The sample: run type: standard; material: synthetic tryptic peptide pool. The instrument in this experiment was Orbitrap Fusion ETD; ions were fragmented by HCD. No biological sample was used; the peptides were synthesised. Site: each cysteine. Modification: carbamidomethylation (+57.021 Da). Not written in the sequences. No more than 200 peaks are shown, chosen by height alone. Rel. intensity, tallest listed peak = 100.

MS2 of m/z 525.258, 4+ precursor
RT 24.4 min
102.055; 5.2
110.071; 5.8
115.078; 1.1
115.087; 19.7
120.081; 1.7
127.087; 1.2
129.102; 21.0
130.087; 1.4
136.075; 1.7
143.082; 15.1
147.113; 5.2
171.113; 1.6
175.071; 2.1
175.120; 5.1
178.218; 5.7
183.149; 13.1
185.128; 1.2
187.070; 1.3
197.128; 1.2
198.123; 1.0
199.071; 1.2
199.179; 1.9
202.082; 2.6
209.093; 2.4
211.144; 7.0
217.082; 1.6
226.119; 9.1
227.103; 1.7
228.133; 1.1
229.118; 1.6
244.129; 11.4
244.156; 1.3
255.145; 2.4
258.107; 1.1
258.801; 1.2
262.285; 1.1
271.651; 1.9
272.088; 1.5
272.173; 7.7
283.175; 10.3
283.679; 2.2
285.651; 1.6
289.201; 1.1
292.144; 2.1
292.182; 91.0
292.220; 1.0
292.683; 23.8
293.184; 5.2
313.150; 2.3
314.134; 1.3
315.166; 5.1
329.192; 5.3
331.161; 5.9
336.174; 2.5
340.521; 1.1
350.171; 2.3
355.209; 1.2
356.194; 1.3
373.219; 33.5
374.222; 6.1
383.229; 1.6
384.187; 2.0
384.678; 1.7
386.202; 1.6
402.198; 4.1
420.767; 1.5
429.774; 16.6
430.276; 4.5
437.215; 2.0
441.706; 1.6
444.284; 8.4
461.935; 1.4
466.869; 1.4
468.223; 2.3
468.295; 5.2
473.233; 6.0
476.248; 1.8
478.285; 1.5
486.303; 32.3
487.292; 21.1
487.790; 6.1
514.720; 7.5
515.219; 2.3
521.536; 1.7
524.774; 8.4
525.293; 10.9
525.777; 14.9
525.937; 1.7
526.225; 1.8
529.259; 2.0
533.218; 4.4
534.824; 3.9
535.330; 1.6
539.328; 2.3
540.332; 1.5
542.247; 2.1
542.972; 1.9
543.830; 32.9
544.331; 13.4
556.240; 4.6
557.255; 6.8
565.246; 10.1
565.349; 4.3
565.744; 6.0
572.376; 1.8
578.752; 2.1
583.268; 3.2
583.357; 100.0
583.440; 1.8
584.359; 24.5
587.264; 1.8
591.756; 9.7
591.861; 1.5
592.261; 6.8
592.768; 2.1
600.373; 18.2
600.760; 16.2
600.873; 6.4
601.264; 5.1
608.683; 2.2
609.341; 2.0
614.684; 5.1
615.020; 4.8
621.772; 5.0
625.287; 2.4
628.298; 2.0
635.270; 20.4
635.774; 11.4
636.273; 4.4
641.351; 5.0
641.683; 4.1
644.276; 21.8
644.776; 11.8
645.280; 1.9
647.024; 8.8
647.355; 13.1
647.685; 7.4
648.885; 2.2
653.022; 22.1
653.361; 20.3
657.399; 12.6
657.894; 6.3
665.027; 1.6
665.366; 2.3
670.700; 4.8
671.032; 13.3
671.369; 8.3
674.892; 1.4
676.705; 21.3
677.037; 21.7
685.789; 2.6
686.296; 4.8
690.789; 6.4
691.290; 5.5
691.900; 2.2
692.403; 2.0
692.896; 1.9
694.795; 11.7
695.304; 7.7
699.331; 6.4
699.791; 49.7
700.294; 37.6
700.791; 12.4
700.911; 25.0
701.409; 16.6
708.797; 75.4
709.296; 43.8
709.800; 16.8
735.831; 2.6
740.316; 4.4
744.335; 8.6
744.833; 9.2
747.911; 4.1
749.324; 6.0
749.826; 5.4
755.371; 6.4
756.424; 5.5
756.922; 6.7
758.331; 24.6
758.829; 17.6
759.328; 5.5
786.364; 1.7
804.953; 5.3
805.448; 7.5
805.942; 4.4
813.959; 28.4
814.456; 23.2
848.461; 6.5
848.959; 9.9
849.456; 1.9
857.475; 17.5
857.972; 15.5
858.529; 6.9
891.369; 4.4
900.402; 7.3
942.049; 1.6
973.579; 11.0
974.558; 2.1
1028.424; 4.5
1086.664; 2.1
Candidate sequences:
- SSDKDGDSVHTASEVPLTPR (0.99)
Molecular formula: C86H140N26O35
Theoretical neutral mass: 2096.9974 Da
Intensity explained: 50%
Bond coverage: 13 of 19
Measured neutral mass: 2097.003 Da
Labelled peaks: 175.120 y(1) | 272.173 y(2) | 373.219 y(3) | 486.303 y(4) | 583.357 y(5) | 292.182 y(5)²⁺ | 175.071 b(2) | 533.218 b(5) | 891.369 b(9) | 1028.424 b(10) | 514.720 b(10)²⁺ | 565.246 b(11)²⁺ | 600.760 b(12)²⁺ | 644.276 b(13)²⁺ | 708.797 b(14)²⁺ | 758.331 b(15)²⁺ | 255.145 y(2)-NH3 | 355.209 y(3)-H2O | 356.194 y(3)-NH3 | 468.295 y(4)-H2O | 565.349 y(5)-H2O | 283.175 y(5)-H2O²⁺ | 272.088 b(3)-H2O | 258.107 b(5)-H2O²⁺ | 556.240 b(11)-H2O²⁺ | 591.756 b(12)-H2O²⁺ | 635.270 b(13)-H2O²⁺ | 699.791 b(14)-H2O²⁺ | 749.324 b(15)-H2O²⁺ | 183.149 internal PL-CO | 197.128 internal VP | 199.071 internal SE-H2O | 211.144 internal PL | 217.082 internal SE | 229.118 internal EV | 244.129 internal DK | 313.150 internal SDK-H2O | 331.161 internal SDK | 102.055 Imm-E | 110.071 Imm-H | 283.679 y(5)-H2O²⁺ M+1 | 292.683 y(5)²⁺ M+1 | 293.184 y(5)²⁺ M+2 | 374.222 y(3) M+1 | 515.219 b(10)²⁺ M+1 | 565.744 b(11)²⁺ M+1 | 584.359 y(5) M+1 | 592.261 b(12)-H2O²⁺ M+1 | 592.768 b(12)-H2O²⁺ M+2 | 601.264 b(12)²⁺ M+1 | 635.774 b(13)-H2O²⁺ M+1 | 636.273 b(13)-H2O²⁺ M+2 | 644.776 b(13)²⁺ M+1 | 645.280 b(13)²⁺ M+2 | 700.294 b(14)-H2O²⁺ M+1 | 700.791 b(14)-H2O²⁺ M+2 | 709.296 b(14)²⁺ M+1 | 709.800 b(14)²⁺ M+2 | 749.826 b(15)-H2O²⁺ M+1 | 758.829 b(15)²⁺ M+1 | 759.328 b(15)²⁺ M+2